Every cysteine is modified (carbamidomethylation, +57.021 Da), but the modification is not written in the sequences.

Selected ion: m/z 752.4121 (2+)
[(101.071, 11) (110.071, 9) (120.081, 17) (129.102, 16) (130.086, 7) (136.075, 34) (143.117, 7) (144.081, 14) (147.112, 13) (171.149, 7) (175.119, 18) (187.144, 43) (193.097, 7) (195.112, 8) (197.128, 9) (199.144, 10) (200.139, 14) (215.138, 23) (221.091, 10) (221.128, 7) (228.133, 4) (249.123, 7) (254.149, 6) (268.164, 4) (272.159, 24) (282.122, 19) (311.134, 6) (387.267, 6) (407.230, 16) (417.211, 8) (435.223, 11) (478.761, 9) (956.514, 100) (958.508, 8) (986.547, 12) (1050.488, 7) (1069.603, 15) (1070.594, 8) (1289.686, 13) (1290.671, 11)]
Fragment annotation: 175.12 y1, 387.27 y3, 956.51 y8, 478.76 y8++, 1069.60 y9, 1289.69 y11, 215.14 b2, 272.16 b3, 435.22 b4, 197.13 b2-H2O, 254.15 b3-H2O, 417.21 b4-H2O, 187.14 a2, 407.23 a4, 193.10 internal GY-CO, 221.09 internal GY, 101.07 immonium Q, 136.08 immonium Y
Best hit: TLGYLPTQQDVLR
Probability correct: 99%
Modifications: none
Formula: C67H110N18O21
Precursor mass error: +0.2 ppm
Intensity explained: 63%
Bonds covered: 6 of 12
Species: Homo sapiens
Precursor neutral mass: 1502.810 Da

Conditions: The sample material stems from Homo sapiens. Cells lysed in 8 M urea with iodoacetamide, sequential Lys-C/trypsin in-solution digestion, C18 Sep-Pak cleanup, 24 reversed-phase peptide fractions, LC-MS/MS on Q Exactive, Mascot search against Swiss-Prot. Recorded for this sample: run type: fraction series; strain: HCCLM3; material: cells; health: hepatocellular carcinoma; method: Q Exactive, data-dependent LC-MS/MS. Acquired with HCD fragmentation.